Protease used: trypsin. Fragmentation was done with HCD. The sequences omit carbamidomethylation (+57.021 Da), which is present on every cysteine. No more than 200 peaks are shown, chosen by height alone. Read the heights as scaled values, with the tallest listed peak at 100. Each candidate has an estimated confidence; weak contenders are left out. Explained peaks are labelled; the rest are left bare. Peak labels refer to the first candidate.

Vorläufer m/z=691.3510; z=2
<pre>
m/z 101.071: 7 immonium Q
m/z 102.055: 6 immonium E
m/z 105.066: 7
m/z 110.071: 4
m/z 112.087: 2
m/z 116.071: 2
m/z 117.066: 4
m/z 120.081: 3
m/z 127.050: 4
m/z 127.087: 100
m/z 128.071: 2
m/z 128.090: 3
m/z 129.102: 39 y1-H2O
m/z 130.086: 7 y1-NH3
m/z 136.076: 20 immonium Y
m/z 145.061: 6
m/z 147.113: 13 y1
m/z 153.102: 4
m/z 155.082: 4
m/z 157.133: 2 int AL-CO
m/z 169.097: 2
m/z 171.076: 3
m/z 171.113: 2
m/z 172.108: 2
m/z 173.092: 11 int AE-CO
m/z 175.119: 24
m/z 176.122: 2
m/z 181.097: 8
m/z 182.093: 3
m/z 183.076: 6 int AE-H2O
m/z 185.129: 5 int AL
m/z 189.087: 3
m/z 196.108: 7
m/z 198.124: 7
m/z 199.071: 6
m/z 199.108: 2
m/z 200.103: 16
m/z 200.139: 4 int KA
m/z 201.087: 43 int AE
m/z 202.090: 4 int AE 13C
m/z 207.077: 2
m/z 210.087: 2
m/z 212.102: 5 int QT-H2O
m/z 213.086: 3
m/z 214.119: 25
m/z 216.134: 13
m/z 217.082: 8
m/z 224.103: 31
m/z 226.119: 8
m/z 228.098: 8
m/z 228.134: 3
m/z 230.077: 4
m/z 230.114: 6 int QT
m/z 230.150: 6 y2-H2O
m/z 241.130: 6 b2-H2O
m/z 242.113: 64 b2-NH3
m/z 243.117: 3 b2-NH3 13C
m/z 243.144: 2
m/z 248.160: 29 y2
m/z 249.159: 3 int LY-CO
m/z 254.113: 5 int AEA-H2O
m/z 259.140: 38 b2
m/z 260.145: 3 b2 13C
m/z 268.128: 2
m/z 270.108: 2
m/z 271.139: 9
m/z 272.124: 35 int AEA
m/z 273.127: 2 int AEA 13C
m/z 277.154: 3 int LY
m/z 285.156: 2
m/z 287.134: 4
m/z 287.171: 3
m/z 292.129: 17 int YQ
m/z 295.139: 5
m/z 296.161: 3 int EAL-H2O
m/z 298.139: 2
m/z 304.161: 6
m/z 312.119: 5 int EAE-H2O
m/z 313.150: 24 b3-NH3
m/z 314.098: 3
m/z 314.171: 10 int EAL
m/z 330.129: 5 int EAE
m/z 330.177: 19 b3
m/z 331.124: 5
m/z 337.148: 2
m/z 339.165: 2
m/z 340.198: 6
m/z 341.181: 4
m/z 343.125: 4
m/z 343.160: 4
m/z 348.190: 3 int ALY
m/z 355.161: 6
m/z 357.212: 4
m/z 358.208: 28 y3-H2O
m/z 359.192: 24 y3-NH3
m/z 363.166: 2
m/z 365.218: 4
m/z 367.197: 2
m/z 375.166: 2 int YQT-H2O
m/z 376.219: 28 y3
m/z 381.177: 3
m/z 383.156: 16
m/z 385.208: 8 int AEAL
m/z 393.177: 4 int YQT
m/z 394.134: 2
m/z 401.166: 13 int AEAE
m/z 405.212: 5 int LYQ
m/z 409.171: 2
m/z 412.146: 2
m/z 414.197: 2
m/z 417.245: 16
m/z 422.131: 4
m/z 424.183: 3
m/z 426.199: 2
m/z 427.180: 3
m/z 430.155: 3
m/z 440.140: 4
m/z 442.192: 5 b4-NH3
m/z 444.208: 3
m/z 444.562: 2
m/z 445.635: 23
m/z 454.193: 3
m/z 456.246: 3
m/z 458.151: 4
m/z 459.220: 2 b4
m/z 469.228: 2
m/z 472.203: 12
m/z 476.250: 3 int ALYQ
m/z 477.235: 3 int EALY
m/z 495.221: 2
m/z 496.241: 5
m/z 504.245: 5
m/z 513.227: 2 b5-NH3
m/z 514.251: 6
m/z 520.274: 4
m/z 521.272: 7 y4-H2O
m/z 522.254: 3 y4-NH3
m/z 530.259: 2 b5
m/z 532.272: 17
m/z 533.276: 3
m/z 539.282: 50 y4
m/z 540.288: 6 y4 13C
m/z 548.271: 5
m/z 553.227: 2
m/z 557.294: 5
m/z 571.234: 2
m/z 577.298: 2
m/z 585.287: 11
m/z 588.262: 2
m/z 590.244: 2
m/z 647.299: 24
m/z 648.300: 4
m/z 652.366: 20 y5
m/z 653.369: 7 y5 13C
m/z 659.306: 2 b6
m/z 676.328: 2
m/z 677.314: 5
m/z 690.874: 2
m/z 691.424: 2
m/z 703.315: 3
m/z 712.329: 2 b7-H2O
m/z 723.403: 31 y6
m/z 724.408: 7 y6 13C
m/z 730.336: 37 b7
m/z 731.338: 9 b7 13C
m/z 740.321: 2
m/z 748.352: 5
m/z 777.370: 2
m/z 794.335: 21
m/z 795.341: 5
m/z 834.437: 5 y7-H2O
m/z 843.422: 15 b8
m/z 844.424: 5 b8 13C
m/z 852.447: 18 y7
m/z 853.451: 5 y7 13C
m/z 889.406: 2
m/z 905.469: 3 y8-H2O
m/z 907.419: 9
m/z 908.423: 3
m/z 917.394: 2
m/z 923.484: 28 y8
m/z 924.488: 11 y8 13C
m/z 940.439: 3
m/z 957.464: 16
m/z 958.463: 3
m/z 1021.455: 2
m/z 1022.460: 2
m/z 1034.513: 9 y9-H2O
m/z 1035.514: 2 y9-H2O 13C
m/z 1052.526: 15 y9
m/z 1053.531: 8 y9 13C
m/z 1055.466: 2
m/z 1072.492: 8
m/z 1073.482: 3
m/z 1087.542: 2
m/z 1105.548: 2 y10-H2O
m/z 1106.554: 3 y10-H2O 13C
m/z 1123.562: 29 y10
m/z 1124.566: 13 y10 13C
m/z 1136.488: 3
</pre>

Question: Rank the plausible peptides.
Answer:
1. (carb)-SKAEAEALYQTK | 99%

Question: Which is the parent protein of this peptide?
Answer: Keratin, type II cytoskeletal 73 (KRT73, Q86Y46), residues 317 to 328; it is shared, with other genes numbering 5.

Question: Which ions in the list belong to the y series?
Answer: y1, y2, y3, y4, y5, y6, y7, y8, y9 and y10.

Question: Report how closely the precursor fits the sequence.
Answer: Using the theoretical m/z of 691.3515, one obtains an error of -0.8 ppm.